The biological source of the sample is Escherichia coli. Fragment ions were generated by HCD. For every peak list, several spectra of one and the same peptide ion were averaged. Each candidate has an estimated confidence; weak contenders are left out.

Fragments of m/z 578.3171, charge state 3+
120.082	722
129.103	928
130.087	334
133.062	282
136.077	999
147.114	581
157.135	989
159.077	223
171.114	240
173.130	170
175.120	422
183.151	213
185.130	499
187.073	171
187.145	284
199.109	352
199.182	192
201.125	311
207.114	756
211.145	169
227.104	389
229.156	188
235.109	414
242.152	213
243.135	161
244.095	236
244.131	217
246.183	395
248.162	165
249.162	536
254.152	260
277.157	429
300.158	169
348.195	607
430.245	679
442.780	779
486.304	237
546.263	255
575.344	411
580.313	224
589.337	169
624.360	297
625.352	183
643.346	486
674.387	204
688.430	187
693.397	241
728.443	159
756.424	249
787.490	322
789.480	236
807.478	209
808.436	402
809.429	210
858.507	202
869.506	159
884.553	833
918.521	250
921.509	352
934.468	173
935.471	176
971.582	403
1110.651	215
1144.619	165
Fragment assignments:
y1-H2O: 129.10
y1-NH3: 130.09
immonium Y: 136.08
y1: 147.11
y2-NH3: 229.16
y2: 246.18
a2: 249.16
b2: 277.16
b3: 348.20
y5: 575.34
b5: 589.34
y6: 688.43
y7: 789.48
y8: 918.52
y10: 1144.62
Leading candidate: LYAIQPEETLTLDVK [0.99]
Modified residues: none
Calculated monoisotopic mass: 1731.9295 Da
Share of listed intensity explained: 29%
Backbone bonds with an ion: 9 of 14
Protein match: PEP-dependent dihydroxyacetone kinase, phosphoryl donor subunit DhaM (dhaM, P37349)
Residues: 450-464
Species: Escherichia coli
Order taken from the database: L1-Y2, I4-Q5, P6-E7, T11-D13